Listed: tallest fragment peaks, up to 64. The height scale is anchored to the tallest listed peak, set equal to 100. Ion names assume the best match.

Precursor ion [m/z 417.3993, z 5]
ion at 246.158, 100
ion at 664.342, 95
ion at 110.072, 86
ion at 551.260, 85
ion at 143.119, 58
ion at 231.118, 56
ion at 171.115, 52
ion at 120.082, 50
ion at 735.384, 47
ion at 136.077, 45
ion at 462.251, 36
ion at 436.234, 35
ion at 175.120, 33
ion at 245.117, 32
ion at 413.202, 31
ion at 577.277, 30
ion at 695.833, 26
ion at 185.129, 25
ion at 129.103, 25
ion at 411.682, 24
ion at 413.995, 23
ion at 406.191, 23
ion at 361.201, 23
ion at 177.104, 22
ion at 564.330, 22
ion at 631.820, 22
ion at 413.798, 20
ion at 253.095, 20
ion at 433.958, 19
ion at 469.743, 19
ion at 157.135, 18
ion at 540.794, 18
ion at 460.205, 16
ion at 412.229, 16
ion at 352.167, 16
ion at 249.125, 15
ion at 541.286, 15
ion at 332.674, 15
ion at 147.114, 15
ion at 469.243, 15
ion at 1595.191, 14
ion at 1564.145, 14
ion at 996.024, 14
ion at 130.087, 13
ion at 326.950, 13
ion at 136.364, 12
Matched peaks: 175.120 -> y1 +R | 361.201 -> y2 +W | 462.251 -> y3 +T | 577.277 -> y4 +D | 695.833 -> y11 2+ | 253.095 -> b2 +HD | 352.167 -> b3 +V | 245.117 -> b4 2+ +H | 411.682 -> b7 2+ +GFE | 460.205 -> b12 3+ | 413.798 -> parent-H2O 5+ | 413.995 -> parent-NH3 5+ | 110.072 -> immonium H | 120.082 -> immonium F
Possible sequences:
  HDVHGFEMDRPGKDTWR: 0.99
Error: +5.3 ppm | Cleavages seen: 10 of 16 | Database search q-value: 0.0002 | Protein: Molybdopterin-guanine dinucleotide biosynthesis protein MobB (DEACI_0232, A0A8S0X706) | Protein positions: 50-66 | Order not fixed by the main ion series: H1-D2, G5-F6, M8-G12

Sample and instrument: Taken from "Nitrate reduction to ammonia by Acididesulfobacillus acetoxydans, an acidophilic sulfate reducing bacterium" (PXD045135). Biological source: Acididesulfobacillus acetoxydans. Experimental condition: strain: DSM 29876; material: cells; medium: anoxic basal medium with glycerol and yeast extract; time: mid-exponential phase; treatment: nitrate as electron acceptor (20 mM nitrate). Proteins were cut into peptides with trypsin. These are HCD spectra acquired on Orbitrap Exploris 480.